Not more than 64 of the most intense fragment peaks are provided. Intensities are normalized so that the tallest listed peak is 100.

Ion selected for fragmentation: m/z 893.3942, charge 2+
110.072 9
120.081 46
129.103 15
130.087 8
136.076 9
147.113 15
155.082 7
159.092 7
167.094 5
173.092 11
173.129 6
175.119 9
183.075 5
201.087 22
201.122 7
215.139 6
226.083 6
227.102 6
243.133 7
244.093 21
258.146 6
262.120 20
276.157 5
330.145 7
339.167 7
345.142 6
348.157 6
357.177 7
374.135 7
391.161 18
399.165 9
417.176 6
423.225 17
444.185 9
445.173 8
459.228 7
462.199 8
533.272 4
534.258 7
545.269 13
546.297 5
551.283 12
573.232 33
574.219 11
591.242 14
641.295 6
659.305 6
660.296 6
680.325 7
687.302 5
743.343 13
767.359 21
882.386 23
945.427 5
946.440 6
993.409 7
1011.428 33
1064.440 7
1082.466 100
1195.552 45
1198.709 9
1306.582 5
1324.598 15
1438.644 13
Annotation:
mz,ion
147.113,y(1)
276.157,y(2)
423.225,y(3)
551.283,y(4)
680.325,y(5)
767.359,y(6)
882.386,y(7)
1011.428,y(8)
1082.466,y(9)
1195.552,y(10)
1324.598,y(11)
1438.644,y(12)
201.087,b(2)
348.157,b(3)
462.199,b(4)
591.242,b(5)
129.103,y(1)-H2O
130.087,y(1)-NH3
258.146,y(2)-H2O
533.272,y(4)-H2O
534.258,y(4)-NH3
993.409,y(8)-H2O
1306.582,y(11)-H2O
183.075,b(2)-H2O
330.145,b(3)-H2O
444.185,b(4)-H2O
445.173,b(4)-NH3
573.232,b(5)-H2O
574.219,b(5)-NH3
687.302,b(6)-NH3
173.092,a(2)
215.139,EI-CO internal
226.083,NE-H2O internal
243.133,EI internal
244.093,NE internal
262.120,FN internal
339.167,NEI-H2O internal
345.142,SEQ internal
357.177,NEI internal
391.161,FNE internal
120.081,imm(F)
Top candidate: EAFNEIAEDSEQFEK - very high, 99%
Modified residues: none
Calculated mass: 1784.7741 Da
Mass error: -0.1 ppm
Intensity explained: 79%
Bond coverage: 13 of 14
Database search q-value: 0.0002
Source protein: ATP-dependent molecular chaperone HSP82 (HSP82, P02829)
Residues: 402-416
Neutral mass: 1784.774 Da
Termini: one end was not made by the enzyme
Order not shown by the fragments: E1-A2

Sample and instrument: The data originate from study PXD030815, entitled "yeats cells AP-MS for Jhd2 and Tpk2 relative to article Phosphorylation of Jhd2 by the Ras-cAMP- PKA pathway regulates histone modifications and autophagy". The specimen is from Saccharomyces cerevisiae. Experimental condition: material: affinity-purified protein complexes from cell lysate; medium: YPD rich medium; time: grown to OD600 1.0; extract: anti-FLAG or IgG bead affinity purification, on-bead trypsin digest. Digested with trypsin. Run on Q Exactive HF, fragmented with HCD.